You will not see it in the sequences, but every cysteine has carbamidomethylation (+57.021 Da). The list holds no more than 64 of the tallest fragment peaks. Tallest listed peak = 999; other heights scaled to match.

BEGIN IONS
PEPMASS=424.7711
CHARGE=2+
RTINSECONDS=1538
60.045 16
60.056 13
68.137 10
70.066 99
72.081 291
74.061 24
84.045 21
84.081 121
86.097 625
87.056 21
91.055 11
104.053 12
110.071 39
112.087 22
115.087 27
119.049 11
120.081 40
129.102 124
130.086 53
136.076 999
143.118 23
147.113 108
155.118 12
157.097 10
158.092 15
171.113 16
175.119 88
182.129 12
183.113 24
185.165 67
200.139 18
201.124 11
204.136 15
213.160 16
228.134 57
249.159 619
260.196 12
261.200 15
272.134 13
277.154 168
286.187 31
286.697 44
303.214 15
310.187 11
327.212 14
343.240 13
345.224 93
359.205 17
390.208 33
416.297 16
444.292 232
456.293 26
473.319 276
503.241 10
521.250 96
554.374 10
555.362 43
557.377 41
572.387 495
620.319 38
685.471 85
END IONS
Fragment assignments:
147.113 y1
303.214 y2
416.297 y3
473.319 y4
572.387 y5
286.697 y5^2
685.471 y6
343.240 y6^2
277.154 b2
129.102 y1-H2O
130.086 y1-NH3
286.187 y2-NH3
456.293 y4-NH3
555.362 y5-NH3
249.159 a2
143.118 internal GI-CO
157.097 internal VG
171.113 internal GI
185.165 internal LV-CO
213.160 internal LV
327.212 internal GIR
72.081 imm(V)
84.081 imm(K-NH3)
86.097 imm(L/I)
112.087 imm(R-NH3)
136.076 imm(Y)
Potential peptides: {"YLVGIRK": "confident"}
Precursor mass error: -0.4 ppm; Intensity explained: 78%; Bonds covered: 6 of 6

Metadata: The peptides come from proteins digested with trypsin. Fragmentation by HCD; spectra measured on Q Exactive.